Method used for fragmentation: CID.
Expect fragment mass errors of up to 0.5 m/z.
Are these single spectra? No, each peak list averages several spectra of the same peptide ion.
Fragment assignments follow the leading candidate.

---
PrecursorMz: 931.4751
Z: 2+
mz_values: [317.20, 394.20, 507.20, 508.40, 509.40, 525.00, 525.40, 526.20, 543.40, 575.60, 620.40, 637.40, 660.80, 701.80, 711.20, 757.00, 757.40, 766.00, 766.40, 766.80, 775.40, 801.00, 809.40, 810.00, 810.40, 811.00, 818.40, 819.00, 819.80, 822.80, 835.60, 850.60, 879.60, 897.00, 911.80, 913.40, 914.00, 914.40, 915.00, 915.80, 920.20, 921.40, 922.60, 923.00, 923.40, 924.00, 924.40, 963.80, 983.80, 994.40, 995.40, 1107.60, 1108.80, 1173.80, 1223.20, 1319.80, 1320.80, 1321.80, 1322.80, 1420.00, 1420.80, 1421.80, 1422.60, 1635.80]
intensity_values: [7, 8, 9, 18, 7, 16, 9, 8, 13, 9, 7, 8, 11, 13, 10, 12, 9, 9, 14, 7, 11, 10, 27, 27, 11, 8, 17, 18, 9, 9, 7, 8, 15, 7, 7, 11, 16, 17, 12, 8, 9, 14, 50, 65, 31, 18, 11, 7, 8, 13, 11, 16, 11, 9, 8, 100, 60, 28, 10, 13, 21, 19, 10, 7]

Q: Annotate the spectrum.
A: 508.40 = y4; 509.40 = y4 M+1; 525.40 = b5-H2O; 543.40 = b5; 620.40 = y5-NH3; 637.40 = y5; 711.20 = y12++; 766.00 = y13-H2O++; 766.40 = y6; 818.40 = y14++; 850.60 = b8-H2O; 879.60 = y7; 922.60 = p-H2O++; 1107.60 = y9; 1319.80 = y11; 1320.80 = y11 M+1; 1420.80 = y12; 1421.80 = y12 M+1; 1635.80 = y14

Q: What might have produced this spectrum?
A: LLSQTPDLDLEEFVDK
ID confidence: confident, 99%